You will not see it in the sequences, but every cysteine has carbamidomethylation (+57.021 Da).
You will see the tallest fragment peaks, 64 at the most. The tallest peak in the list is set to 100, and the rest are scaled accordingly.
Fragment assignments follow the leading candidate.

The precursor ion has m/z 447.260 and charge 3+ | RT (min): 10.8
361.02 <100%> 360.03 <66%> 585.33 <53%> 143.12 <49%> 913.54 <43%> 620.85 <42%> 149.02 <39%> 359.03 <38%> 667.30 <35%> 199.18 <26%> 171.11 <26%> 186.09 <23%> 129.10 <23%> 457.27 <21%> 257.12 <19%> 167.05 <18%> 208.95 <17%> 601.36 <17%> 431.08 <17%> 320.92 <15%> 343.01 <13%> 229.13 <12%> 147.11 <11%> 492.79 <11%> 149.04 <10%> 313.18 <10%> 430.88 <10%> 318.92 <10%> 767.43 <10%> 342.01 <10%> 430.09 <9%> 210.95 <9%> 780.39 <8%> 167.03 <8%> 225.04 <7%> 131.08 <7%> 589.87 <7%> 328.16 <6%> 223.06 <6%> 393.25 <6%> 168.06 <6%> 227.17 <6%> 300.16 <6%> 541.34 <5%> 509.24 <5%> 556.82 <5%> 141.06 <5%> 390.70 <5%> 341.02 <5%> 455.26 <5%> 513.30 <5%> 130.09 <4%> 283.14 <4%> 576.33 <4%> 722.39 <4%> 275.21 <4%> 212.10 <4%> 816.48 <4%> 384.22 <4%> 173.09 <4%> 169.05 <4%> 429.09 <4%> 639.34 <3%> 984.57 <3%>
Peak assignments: 147.11 (y1) | 275.21 (y2) | 601.36 (y6) | 816.48 (y8) | 913.54 (y9) | 457.27 (y9 2+) | 984.57 (y10) | 492.79 (y10 2+) | 556.82 (y12 2+) | 585.33 (y13 2+) | 620.85 (y14 2+) | 171.11 (b2) | 129.10 (y1-H2O) | 130.09 (y1-NH3) | 576.33 (y13-H2O 2+) | 143.12 (a2) | 186.09 (int AGG) | 257.12 (int AGGA) | 313.18 (int PSK) | 384.22 (int APSK) | 455.26 (int PASAK)
Rank 1: VAGGAAPSKPASAKK [firm]
PTMs: none; Elemental formula: C58H102N18O18; Monoisotopic mass: 1338.7619 Da; Share of listed intensity explained: 39%; Bond coverage: 9 of 14; Protein match: Nucleolar and coiled-body phosphoprotein 1 (NOLC1, Q14978); Residues: 497-511; Organism: Homo sapiens; Precursor neutral mass: 1338.758 Da; Residues whose order the peaks leave open: G4-A5, S8-K9, P10-A13

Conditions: Origin (species): Homo sapiens. Experimental condition: extract: whole proteome; method: triplex SILAC (light/medium/heavy), basic reversed-phase fractionation, Q Exactive; silac mix: light lenalidomide 1 uM, medium lenalidomide 10 uM, heavy DMSO; fraction: 23. The protease here was trypsin. Tandem mass spectra were obtained by HCD.